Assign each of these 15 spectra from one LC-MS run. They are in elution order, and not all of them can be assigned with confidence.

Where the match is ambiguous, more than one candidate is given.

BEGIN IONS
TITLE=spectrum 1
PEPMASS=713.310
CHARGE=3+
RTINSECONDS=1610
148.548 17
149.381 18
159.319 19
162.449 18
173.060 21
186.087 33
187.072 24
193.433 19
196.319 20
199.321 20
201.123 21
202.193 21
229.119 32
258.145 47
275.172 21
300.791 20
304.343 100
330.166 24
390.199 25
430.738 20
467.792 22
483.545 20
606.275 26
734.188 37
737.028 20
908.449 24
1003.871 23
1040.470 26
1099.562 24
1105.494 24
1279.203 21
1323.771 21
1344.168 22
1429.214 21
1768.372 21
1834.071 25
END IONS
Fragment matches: 201.12 [a_2]; 229.12 [b_2]; 258.15 [y_2-NH3]; 275.17 [y_2]; 330.17 [b_3]; 390.20 [y_3]
Candidate: LDTSGEGDSTTGGQQQDADQK (confidence 60%); alternatively something unlisted (confidence 40%)
Precursor neutral mass: 2136.908 Da

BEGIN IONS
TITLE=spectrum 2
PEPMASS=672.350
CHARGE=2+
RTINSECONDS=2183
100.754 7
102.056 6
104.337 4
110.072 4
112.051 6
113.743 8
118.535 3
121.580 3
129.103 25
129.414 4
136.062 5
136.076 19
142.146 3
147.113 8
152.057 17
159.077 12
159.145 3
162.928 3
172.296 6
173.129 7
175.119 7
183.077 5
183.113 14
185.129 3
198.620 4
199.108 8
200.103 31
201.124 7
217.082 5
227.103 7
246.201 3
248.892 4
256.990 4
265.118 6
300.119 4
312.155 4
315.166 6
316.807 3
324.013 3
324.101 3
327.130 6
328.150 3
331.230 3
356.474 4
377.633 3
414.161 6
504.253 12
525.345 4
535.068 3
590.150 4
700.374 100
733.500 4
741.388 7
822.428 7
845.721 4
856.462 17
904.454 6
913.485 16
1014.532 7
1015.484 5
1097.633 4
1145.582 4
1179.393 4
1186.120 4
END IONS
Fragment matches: 102.06 [imm E]; 173.13 [a_2]; 175.12 [y_1]; 183.11 [b_2-H2O]; 201.12 [b_2]; 312.16 [b_3-H2O]; 315.17 [internal-TGGV]; 504.25 [y_4]; 700.37 [y_6]; 822.43 [b_9-H2O]; 856.46 [y_8]; 913.49 [y_9]; 1014.53 [y_10]
Candidate: ISETGGVPVNQSR (confidence 99%)
Intensity explained: 40%; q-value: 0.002; Precursor neutral mass: 1342.685 Da; Order taken from the database: I1-S2, G6-V7, P8-V9, N10-S12

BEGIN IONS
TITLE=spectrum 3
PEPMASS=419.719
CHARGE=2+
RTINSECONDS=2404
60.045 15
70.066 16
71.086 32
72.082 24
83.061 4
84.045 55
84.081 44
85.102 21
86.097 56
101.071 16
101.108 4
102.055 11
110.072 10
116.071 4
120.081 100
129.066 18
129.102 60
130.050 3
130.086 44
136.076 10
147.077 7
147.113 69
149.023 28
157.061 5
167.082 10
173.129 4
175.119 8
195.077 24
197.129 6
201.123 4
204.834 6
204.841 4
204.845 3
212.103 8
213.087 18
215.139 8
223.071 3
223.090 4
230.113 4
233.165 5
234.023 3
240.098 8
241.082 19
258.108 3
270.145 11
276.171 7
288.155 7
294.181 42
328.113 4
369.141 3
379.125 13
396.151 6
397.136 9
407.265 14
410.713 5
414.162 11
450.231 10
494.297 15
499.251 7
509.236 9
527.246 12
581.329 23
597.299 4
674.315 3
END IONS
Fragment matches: 60.05 [imm S]; 84.05 [imm E-H2O]; 84.08 [imm K-NH3]; 86.10 [imm L/I]; 101.07 [a_1]; 101.11 [imm K]; 102.06 [imm E]; 120.08 [imm F]; 129.10 [y_1-H2O]; 130.09 [y_1-NH3]; 147.11 [y_1]; 173.13 [internal-SL-CO]; 201.12 [internal-SL]; 230.11 [a_2]; 240.10 [b_2-H2O]; 241.08 [b_2-NH3]; 258.11 [b_2]; 270.15 [internal-SSL-H2O]; 276.17 [y_2-H2O]; 288.16 [internal-SSL]; 294.18 [y_2]; 328.11 [b_3-NH3]; 407.27 [y_3]; 410.71 [parent-H2O 2+]; 414.16 [b_4-H2O]; 494.30 [y_4]; 527.25 [b_5-H2O]; 581.33 [y_5]; 674.32 [b_6-H2O]
Candidate: QESSLFK (confidence 95%)
Intensity explained: 66%; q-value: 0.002; Precursor neutral mass: 837.423 Da; Order taken from the database: Q1-E2

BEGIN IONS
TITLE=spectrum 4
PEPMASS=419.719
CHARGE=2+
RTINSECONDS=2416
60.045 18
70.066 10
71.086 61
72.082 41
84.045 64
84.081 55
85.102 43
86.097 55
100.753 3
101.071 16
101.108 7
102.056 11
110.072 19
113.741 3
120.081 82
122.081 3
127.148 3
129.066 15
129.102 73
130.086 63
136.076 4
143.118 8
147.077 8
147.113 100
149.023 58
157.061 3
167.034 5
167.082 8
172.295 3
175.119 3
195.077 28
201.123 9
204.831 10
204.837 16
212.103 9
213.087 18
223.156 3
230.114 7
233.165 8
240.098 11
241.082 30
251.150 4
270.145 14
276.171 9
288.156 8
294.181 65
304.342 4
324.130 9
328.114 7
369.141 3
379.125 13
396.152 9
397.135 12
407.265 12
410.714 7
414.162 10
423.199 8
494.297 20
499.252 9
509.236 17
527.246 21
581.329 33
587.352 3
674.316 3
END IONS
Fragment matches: 60.05 [imm S]; 84.05 [imm E-H2O]; 84.08 [imm K-NH3]; 86.10 [imm L/I]; 101.07 [a_1]; 101.11 [imm K]; 102.06 [imm E]; 120.08 [imm F]; 129.10 [y_1-H2O]; 130.09 [y_1-NH3]; 147.11 [y_1]; 201.12 [internal-SL]; 230.11 [a_2]; 240.10 [b_2-H2O]; 241.08 [b_2-NH3]; 270.15 [internal-SSL-H2O]; 276.17 [y_2-H2O]; 288.16 [internal-SSL]; 294.18 [y_2]; 328.11 [b_3-NH3]; 407.27 [y_3]; 410.71 [parent-H2O 2+]; 414.16 [b_4-H2O]; 494.30 [y_4]; 527.25 [b_5-H2O]; 581.33 [y_5]; 674.32 [b_6-H2O]
Candidate: QESSLFK (confidence 98%)
Intensity explained: 63%; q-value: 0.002; Precursor neutral mass: 837.423 Da; Order taken from the database: Q1-E2

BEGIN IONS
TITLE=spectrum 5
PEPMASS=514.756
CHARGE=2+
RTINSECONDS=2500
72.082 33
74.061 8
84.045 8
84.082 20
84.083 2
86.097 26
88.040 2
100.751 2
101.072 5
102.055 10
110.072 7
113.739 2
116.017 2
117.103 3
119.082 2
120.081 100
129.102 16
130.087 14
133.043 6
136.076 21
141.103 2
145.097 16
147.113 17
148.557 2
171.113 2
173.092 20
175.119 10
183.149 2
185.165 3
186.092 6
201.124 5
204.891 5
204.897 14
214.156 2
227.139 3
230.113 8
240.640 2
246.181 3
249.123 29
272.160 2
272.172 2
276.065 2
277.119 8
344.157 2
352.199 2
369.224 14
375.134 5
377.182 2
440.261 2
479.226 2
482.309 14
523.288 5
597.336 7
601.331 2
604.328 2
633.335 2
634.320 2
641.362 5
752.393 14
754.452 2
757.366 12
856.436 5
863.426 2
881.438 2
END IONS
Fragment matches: 72.08 [imm V]; 74.06 [imm T]; 84.05 [imm E-H2O]; 84.08 [imm K-NH3]; 101.07 [imm Q]; 102.06 [imm E]; 120.08 [imm F]; 129.10 [y_1-H2O]; 130.09 [y_1-NH3]; 136.08 [imm Y]; 147.11 [y_1]; 230.11 [internal-TQ]; 246.18 [y_2]; 249.12 [a_2]; 277.12 [b_2]; 344.16 [internal-TQN]; 377.18 [internal-NYV]; 523.29 [y_4]; 634.32 [y_5-NH3]; 752.39 [y_6]; 863.43 [y_7-H2O]; 881.44 [y_7]
Candidate: FETQNYVK (confidence 85%); alternatively something unlisted (confidence 15%)
Intensity explained: 59%; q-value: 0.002; Precursor neutral mass: 1027.497 Da; Order taken from the database: T3-Q4, N5-Y6

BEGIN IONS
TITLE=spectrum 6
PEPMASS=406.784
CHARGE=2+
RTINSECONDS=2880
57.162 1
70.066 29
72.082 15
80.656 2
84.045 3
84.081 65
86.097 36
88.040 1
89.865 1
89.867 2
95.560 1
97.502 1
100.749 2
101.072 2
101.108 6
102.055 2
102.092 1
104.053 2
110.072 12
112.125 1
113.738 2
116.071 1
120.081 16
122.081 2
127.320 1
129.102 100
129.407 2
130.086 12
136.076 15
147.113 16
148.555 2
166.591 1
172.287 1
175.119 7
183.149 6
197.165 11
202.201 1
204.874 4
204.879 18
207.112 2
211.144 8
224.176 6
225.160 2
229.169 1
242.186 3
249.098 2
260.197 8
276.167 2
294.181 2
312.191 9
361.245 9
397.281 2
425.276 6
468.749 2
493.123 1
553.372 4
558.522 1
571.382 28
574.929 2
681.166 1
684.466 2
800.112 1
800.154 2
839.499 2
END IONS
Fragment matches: no ion series assigned
Candidate: unassigned
Precursor neutral mass: 811.553 Da

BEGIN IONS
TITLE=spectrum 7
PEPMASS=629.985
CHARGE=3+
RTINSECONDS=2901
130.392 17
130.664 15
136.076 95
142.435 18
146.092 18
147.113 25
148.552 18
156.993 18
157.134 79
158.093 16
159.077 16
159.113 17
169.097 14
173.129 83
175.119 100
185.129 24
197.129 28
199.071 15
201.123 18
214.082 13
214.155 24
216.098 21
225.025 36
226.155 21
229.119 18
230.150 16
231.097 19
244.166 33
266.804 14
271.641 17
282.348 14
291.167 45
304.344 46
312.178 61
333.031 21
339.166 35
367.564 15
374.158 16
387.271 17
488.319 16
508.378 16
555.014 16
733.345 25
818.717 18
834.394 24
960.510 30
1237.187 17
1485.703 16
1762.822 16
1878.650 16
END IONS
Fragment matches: no ion series assigned
Candidate: no confident match
Precursor neutral mass: 1886.933 Da

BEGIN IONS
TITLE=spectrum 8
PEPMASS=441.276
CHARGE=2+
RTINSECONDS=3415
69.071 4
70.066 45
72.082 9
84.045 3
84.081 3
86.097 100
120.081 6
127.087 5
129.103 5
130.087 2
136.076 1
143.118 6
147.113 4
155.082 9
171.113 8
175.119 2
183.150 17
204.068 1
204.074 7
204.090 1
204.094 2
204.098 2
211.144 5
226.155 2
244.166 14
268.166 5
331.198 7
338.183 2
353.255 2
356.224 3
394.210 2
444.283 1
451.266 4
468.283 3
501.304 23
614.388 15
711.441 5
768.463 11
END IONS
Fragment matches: 70.07 [imm P]; 84.08 [imm K-NH3]; 86.10 [imm L/I]; 127.09 [internal-GP-CO]; 129.10 [y_1-H2O]; 130.09 [y_1-NH3]; 143.12 [a_2]; 147.11 [y_1]; 155.08 [internal-GP]; 171.11 [b_2]; 183.15 [internal-PL-CO]; 211.14 [internal-PL]; 268.17 [b_3]; 356.22 [y_7 2+]; 501.30 [y_5]; 614.39 [y_6]; 711.44 [y_7]; 768.46 [y_8]
Candidate: IGPLPISGK (confidence 85%); alternatively something unlisted (confidence 15%)
Intensity explained: 78%; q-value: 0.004; Precursor neutral mass: 880.537 Da; Order taken from the database: P5-G8

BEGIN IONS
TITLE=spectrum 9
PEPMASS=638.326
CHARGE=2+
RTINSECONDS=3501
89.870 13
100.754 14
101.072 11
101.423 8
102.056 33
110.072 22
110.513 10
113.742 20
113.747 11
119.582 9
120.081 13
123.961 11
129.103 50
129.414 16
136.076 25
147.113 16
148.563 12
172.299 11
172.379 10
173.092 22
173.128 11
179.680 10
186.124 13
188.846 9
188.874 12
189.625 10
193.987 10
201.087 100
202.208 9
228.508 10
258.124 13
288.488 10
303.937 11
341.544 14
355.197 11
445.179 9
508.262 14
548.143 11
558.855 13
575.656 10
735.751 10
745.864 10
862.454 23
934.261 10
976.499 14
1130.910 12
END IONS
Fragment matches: 102.06 [imm E]; 129.10 [y_1-H2O]; 147.11 [y_1]; 173.09 [a_2]; 201.09 [b_2]; 355.20 [internal-PTGV]; 508.26 [y_4]; 862.45 [y_8]; 976.50 [y_9]
Candidate: AEVNPTGVVMMK (confidence 90%)
Intensity explained: 39%; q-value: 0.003; Precursor neutral mass: 1274.637 Da; Order taken from the database: A1-E2, P5-V8, V9-M11

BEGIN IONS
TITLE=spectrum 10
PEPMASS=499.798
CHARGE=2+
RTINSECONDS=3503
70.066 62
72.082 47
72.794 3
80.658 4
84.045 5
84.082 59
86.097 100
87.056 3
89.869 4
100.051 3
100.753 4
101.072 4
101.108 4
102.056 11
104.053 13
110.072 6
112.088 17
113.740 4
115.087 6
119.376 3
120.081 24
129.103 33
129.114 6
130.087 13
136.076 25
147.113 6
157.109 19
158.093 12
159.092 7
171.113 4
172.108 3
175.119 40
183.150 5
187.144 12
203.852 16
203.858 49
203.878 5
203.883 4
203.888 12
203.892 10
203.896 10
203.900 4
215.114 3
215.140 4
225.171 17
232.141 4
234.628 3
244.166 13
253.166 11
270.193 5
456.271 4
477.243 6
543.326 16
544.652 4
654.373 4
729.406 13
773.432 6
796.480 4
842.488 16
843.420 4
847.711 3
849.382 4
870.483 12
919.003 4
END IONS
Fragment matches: no ion series assigned
Candidate: unidentified
Precursor neutral mass: 997.581 Da

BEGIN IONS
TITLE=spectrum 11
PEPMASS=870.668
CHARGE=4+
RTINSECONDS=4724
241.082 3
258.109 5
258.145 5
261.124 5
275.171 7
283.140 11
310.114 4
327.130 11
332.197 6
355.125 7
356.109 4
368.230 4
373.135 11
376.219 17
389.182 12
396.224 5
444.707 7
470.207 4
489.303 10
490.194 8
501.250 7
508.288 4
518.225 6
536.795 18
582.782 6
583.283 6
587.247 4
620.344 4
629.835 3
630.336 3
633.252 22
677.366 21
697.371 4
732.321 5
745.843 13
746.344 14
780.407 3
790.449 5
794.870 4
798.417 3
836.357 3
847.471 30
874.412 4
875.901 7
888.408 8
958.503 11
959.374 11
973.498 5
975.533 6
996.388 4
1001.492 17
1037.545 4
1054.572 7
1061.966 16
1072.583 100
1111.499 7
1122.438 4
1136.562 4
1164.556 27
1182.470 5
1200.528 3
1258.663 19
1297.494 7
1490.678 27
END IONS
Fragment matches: no ion series assigned
Candidate: unknown
Precursor neutral mass: 3478.643 Da

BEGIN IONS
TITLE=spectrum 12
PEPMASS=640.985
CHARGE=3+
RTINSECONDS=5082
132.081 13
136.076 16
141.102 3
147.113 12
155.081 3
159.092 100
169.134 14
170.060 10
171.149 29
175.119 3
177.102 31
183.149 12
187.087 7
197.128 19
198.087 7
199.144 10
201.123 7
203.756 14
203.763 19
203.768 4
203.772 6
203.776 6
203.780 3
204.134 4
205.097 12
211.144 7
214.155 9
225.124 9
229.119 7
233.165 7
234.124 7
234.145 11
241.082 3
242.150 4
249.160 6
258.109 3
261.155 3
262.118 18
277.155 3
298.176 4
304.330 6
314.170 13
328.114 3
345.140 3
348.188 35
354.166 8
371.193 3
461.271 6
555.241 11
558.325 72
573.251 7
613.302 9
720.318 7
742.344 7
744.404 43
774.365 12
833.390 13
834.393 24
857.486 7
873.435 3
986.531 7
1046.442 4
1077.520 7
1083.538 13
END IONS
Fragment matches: no ion series assigned
Candidate: unidentified
Precursor neutral mass: 1919.933 Da

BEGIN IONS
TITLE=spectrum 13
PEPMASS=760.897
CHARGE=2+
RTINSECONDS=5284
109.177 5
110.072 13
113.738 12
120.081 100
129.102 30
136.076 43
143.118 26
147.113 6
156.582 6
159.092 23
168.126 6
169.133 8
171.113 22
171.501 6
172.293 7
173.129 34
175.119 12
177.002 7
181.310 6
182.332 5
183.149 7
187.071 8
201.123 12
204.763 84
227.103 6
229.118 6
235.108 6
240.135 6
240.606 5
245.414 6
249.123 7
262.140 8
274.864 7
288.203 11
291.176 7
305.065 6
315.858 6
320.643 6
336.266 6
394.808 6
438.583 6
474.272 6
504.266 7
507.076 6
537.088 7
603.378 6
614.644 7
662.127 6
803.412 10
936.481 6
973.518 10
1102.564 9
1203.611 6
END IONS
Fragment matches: 120.08 [imm F]; 129.10 [y_1-H2O]; 143.12 [a_2]; 147.11 [y_1]; 171.11 [b_2]; 262.14 [y_2]; 504.27 [y_4]; 803.41 [y_7]; 973.52 [y_9]; 1102.56 [y_10]; 1203.61 [y_11]
Candidate: AVFTEGLGEILEDK (confidence 98%)
Intensity explained: 34%; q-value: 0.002; Precursor neutral mass: 1519.779 Da; Order taken from the database: A1-V2, G6-L7, G8-I10, L11-E12

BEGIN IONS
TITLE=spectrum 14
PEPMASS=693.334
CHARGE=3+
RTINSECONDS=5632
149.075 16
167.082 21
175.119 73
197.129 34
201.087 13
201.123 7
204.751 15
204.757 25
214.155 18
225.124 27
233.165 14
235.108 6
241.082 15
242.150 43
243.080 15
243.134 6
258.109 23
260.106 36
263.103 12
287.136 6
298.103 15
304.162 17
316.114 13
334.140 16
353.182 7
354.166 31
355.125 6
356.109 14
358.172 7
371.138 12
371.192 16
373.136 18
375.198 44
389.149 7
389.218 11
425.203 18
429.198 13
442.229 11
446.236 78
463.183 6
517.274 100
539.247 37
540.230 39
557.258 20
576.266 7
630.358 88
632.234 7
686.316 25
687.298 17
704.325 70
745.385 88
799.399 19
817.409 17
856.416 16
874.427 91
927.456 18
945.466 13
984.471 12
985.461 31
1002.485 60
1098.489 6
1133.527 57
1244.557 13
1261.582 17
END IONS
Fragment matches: no ion series assigned
Candidate: unassigned
Precursor neutral mass: 2076.980 Da

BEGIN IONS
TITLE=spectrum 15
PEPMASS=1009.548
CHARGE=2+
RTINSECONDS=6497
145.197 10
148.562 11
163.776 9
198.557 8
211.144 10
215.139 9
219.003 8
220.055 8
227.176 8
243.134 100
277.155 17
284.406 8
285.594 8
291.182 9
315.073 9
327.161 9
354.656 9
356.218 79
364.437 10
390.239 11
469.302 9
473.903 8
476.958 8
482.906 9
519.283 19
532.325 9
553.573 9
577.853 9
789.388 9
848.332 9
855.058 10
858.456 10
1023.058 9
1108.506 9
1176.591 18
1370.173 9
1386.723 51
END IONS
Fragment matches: 211.14 [internal-PL]; 215.14 [a_2]; 227.18 [internal-LL]; 243.13 [b_2]; 277.16 [internal-LY]; 356.22 [b_3]; 390.24 [y_3-NH3]; 469.30 [b_4]; 519.28 [internal-ELLY]; 1176.59 [y_11]; 1386.72 [y_13]
Candidate: LELLYPLGDNSPIEGFLK (confidence 90%)
Intensity explained: 59%; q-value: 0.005; Precursor neutral mass: 2017.081 Da; Order taken from the database: L1-E2, P6-L7, G8-K18

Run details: The protease used was trypsin. MS instrument: Q Exactive.